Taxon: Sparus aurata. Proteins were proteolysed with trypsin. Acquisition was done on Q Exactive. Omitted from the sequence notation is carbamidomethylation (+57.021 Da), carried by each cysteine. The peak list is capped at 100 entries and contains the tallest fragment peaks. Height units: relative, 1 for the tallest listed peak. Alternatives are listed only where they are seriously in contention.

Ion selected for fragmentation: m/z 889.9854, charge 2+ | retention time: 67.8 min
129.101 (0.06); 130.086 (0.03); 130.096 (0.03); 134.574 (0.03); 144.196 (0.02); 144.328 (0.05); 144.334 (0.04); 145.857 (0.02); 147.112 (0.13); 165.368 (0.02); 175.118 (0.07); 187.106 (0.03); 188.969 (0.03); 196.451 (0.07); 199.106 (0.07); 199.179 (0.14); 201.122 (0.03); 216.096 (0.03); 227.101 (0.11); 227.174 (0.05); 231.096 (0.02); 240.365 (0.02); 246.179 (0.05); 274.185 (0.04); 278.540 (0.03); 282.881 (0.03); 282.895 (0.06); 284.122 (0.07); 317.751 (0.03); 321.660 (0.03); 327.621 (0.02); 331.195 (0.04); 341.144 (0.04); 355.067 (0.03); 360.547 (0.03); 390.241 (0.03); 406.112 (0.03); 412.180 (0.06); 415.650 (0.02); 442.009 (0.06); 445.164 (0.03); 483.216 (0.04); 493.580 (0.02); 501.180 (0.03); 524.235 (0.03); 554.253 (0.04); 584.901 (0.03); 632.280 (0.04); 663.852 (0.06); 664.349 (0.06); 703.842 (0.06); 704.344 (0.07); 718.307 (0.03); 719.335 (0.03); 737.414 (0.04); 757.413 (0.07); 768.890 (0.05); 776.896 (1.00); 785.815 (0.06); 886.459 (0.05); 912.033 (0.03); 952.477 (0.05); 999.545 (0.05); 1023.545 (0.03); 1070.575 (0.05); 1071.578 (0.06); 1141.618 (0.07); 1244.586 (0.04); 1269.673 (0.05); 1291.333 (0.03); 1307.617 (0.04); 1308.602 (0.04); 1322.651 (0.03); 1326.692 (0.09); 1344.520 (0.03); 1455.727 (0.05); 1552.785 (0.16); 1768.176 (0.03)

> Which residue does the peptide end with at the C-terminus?
That is lysine (K).

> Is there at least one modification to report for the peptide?
No, nothing to report.

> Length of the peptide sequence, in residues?
Number of residues: 17.

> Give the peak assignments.
147.112 (y1 +K) | 246.179 (y2 +V) | 757.413 (y6) | 886.459 (y7 +E) | 999.545 (y8 +L) | 1070.575 (y9 +A) | 1141.618 (y10 +A) | 1269.673 (y12 +GA) | 1326.692 (y13 +G) | 663.852 (y13^2) | 1455.727 (y14 +E) | 1552.785 (y15 +P) | 776.896 (y15^2) | 227.174 (b2 +LI) | 129.101 (y1-18) | 130.086 (y1-17) | 199.179 (a2) | 199.106 (PE-28 internal) | 227.101 (PE internal) | 284.122 (PEG internal) | 341.144 (PEGG internal) | 412.180 (PEGGA internal) | 483.216 (PEGGAA internal) | 664.349 (y13^2 isotope) | 1071.578 (y9 isotope)

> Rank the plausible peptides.
#1 LIPEGGAAALERPEEVK [secure]

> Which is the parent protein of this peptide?
2-oxoglutarate dehydrogenase complex component E1 (OGDH, A0A671TLQ0), residues 914 to 930.

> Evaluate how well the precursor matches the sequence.
Expected m/z 889.9860; deviation -0.7 ppm.